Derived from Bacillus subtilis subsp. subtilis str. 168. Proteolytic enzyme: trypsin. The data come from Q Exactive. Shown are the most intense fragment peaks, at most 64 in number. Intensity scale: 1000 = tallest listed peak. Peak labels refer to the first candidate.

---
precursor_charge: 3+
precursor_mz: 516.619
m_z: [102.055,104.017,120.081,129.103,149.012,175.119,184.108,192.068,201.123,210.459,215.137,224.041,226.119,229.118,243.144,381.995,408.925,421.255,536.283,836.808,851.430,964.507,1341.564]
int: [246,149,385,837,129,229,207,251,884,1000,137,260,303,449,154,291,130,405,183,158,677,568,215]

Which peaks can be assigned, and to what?
102.055,Imm-E
120.081,Imm-F
175.119,y1
201.123,a2
215.137,int. LT
229.118,b2
243.144,int. NK
421.255,y3
536.283,y4
851.430,y7
964.507,y8

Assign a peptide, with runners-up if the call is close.
VELNKLTVDDFVR
ID confidence: very high, 99%
Other candidates: n/a

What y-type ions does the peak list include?
y1, y3, y4, y7 and y8.